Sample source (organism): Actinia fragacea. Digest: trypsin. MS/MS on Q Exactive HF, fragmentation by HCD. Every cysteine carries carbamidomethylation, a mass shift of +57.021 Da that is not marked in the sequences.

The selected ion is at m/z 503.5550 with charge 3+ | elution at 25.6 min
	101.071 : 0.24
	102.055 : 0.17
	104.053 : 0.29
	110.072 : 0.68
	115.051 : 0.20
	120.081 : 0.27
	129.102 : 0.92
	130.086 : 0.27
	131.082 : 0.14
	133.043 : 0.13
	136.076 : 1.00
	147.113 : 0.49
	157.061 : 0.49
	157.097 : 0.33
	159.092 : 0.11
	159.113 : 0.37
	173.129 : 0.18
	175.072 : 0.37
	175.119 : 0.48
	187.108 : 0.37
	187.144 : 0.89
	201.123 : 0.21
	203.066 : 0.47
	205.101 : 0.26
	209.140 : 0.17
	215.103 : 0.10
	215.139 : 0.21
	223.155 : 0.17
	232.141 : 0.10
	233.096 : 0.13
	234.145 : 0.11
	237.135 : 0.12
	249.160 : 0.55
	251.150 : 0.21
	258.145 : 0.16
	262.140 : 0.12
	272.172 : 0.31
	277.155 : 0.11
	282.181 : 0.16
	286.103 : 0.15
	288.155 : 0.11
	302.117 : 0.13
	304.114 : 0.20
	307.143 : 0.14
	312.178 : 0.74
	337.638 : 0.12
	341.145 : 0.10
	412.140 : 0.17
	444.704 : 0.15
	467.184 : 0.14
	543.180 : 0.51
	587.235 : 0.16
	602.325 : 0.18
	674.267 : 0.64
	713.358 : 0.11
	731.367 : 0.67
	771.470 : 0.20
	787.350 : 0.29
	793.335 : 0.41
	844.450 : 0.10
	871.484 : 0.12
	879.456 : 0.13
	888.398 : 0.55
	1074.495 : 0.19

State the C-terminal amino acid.
That is arginine (R).

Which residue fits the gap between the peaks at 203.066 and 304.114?
The difference is 101.048, which corresponds to threonine (T), residue mass 101.048.

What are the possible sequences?
SDTMSVTLSCDHR 0.99

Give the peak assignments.
  104.053 Imm-M
  110.072 Imm-H
  133.043 Imm-C(cam)
  175.072 a2
  175.119 y1
  203.066 b2
  205.101 y3-18^2
  286.103 b3-18
  288.155 int(SVT)
  304.114 b3
  312.178 y2
  337.638 y5^2
  444.704 y7^2
  587.235 y4
  674.267 y5
  787.350 y6
  888.398 y7
  1074.495 y9

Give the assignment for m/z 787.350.
m/z 787.350: y6, the last 6 residues (LSCDHR), charge 1+.

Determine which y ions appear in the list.
y1, y2, y4, y5, y6, y7 and y9.